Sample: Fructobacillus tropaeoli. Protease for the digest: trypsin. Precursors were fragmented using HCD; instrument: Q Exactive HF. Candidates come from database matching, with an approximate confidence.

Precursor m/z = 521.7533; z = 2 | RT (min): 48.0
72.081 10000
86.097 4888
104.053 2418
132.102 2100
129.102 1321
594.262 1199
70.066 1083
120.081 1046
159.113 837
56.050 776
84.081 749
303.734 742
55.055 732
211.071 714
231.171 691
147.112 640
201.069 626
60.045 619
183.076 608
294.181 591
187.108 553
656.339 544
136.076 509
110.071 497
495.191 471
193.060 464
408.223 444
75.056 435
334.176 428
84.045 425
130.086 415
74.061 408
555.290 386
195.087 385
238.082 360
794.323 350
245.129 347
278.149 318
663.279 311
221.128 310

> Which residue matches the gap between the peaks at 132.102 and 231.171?
The interval measures 99.069 and matches valine (V), residue mass 99.068.

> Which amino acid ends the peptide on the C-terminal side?
Residue: leucine or isoleucine (L/I).

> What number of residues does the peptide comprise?
Number of residues: 10.

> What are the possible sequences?
  GHDQGVMSVL - secure

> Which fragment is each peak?
- immonium S, 60.05
- immonium V, 72.08
- immonium Q-NH3, 84.05
- immonium L/I, 86.10
- immonium M, 104.05
- immonium H, 110.07
- y1, 132.10
- internal SV-CO, 159.11
- internal SV, 187.11
- b2, 195.09
- y2, 231.17
- b5, 495.19
- b6, 594.26
- b8-H2O, 794.32

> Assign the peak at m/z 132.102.
That's y1 at m/z 132.102, in other words the last residue (L), charge 1+.

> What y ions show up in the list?
y1 and y2.

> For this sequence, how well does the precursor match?
Calc. m/z 521.7529, error +0.7 ppm.